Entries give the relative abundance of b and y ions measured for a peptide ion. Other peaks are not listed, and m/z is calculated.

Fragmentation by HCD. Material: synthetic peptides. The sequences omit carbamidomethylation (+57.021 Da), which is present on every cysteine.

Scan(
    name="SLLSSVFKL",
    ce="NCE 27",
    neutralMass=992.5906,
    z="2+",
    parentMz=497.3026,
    productMz=[132.1019,201.1234,260.1969,297.1865,314.2074,340.7025,397.2445,401.2395,407.2653,431.7553,453.7866,506.3337,587.3399,593.3657,680.3978,734.4083,793.4818,862.5033,906.5659],
    abundance=[3,71,14,1,11,1,5,3,14,1,1,4,1,20,68,1,100,1,1],
    label=["y_1","b_2","y_2","y_5²⁺","b_3","y_6²⁺","y_7²⁺","b_4","y_3","b_8²⁺","y_8²⁺","y_4","b_6","y_5","y_6","b_7","y_7","b_8","y_8"]
)

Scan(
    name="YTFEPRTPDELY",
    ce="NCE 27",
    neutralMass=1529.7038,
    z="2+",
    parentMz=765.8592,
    productMz=[182.0812,265.1183,295.1652,412.1867,495.7482,541.2293,554.2589,618.7802,633.8037,636.2875,675.3223,684.3275,737.3352,794.3832,893.4363,895.4308,990.4891,1107.5105,1119.5317,1236.5531,1266.6001,1349.6372,1367.6478],
    abundance=[27,29,16,5,3,12,2,18,2,4,7,1,2,3,3,7,100,10,20,59,40,20,7],
    label=["y_1","b_2","y_2","b_3","y_8²⁺","b_4","b_9²⁺","b_10²⁺","y_10²⁺","y_5","b_11²⁺","y_11²⁺","y_6","b_6","y_7","b_7","y_8","b_9","y_9","b_10","y_10","b_11","y_11"]
)

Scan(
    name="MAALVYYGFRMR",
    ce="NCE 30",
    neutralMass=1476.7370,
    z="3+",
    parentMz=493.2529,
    productMz=[175.1190,203.0849,274.1220,306.1594,415.2105,496.7422,546.2764,602.8184,638.3370,666.3504,673.8555,829.4138,992.4771],
    abundance=[9,24,13,1,2,20,39,38,100,2,78,4,2],
    label=["y_1","b_2","b_3","y_2","y_6²⁺","y_7²⁺","y_8²⁺","y_9²⁺","y_10²⁺","y_5","y_11²⁺","y_6","y_7"]
)

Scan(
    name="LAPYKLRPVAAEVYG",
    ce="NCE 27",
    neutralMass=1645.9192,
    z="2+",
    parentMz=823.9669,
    productMz=[185.1284,239.1026,282.1812,338.1711,445.2445,467.2137,538.2507,555.3452,573.3395,590.8637,601.8482,655.3850,683.3799,686.4236,704.9192,731.9062,767.4248,786.4509,805.4091,842.5247,961.5101,1038.6459,1074.5942,1109.6830,1180.7201,1202.6892,1309.7627,1365.7526,1408.8311,1462.8053],
    abundance=[15,46,4,9,1,2,2,3,1,5,2,72,2,6,93,100,13,25,7,13,12,5,17,5,5,8,24,5,25,14],
    label=["b_2","y_2","b_3","y_3","b_4","y_4","y_5","b_10²⁺","b_5","b_11²⁺","y_11²⁺","b_12²⁺","y_12²⁺","b_6","b_13²⁺","y_13²⁺","y_14²⁺","b_14²⁺","y_8","b_7","y_9","b_9","y_10","b_10","b_11","y_11","b_12","y_12","b_13","y_13"]
)

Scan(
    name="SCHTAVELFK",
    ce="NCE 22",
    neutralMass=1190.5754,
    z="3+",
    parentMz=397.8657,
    productMz=[147.1128,193.0681,204.1363,243.5919,268.6576,279.1105,294.1812,318.1918,328.6447,385.1289,393.1660,404.2342,407.2653,449.7080,472.7636,486.1765,536.3079,552.7789,557.2137,635.3763,656.2820,706.4134,785.3246,807.4611,898.4088],
    abundance=[32,2,3,6,3,25,31,17,11,8,8,2,46,3,12,11,100,32,63,42,19,7,10,3,4],
    label=["y_1","b_3²⁺","y_3²⁺","b_4²⁺","y_4²⁺","b_5²⁺","y_2","y_5²⁺","b_6²⁺","b_3","b_7²⁺","y_7²⁺","y_3","b_8²⁺","y_8²⁺","b_4","y_4","y_9²⁺","b_5","y_5","b_6","y_6","b_7","y_7","b_8"]
)

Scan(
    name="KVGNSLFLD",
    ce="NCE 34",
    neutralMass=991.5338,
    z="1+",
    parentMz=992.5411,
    productMz=[228.1707,247.1288,285.1921,394.1973,399.2350,486.2671,599.3511,746.4196,859.5036],
    abundance=[12,17,14,13,38,37,97,100,75],
    label=["b_2","y_2","b_3","y_3","b_4","b_5","b_6","b_7","b_8"]
)

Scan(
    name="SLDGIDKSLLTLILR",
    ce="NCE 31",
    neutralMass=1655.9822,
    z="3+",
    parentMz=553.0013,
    productMz=[175.1190,201.1234,288.2030,308.2130,316.1503,401.2871,514.3712,528.8606,586.3741,615.4188,642.9161,671.4268,728.5029,728.9403,816.4098,841.5870,928.6190,1042.5779,1056.7140],
    abundance=[6,24,7,3,8,22,22,5,8,43,3,27,19,100,9,7,16,5,3],
    label=["y_1","b_2","y_2","y_5²⁺","b_3","y_3","y_4","y_9²⁺","y_10²⁺","y_5","y_11²⁺","y_12²⁺","y_6","y_13²⁺","b_8","y_7","y_8","b_10","y_9"]
)